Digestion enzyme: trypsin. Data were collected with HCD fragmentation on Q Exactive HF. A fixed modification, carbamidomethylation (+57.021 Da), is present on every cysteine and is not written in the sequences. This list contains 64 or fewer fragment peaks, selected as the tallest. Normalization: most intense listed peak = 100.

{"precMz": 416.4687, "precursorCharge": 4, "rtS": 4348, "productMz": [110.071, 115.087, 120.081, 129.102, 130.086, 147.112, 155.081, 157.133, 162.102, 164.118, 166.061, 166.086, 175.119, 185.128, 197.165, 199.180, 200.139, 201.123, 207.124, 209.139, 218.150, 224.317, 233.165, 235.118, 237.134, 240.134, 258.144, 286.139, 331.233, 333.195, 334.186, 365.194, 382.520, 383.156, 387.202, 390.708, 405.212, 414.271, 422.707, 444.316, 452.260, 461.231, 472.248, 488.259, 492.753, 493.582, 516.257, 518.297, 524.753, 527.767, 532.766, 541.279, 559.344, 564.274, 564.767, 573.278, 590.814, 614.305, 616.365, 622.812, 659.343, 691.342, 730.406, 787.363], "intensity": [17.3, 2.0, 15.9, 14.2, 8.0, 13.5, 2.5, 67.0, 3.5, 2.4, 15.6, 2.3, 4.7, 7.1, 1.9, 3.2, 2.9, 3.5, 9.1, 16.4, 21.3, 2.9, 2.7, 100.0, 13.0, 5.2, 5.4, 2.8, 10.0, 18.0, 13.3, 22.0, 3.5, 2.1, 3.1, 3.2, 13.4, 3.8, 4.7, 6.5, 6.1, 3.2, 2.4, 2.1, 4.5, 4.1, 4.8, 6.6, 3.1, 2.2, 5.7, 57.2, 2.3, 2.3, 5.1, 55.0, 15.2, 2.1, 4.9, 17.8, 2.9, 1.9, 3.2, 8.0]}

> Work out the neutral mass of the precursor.
1661.846 Da, calculated as (m/z − 1.00728) × 4.

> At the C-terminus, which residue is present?
The residue is arginine (R).

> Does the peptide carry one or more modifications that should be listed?
Yes. Reportable: oxidation on M13.

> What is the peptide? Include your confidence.
AIPHVPGFDGRPM(+15.99)PR
P(correct): 99%

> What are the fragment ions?
y1 175.119
y4 516.257
y6++ 365.194
y7++ 422.707
y9++ 524.753
y10++ 573.278
y10+++ 382.520
y11++ 622.812
y12++ 691.342
y12+++ 461.231
y13+++ 493.582
b2 185.128
y4-CH4SO 452.260
y6-CH4SO++ 333.195
y7-CH4SO++ 390.708
y9-CH4SO++ 492.753
y10-CH4SO++ 541.279
y10-H2O++ 564.274
y10-NH3++ 564.767
y11-CH4SO++ 590.814
y11-NH3++ 614.305
y12-CH4SO++ 659.343
a2 157.133
PHV internal 334.186
PHVPG internal 488.259
H immonium 110.071
F immonium 120.081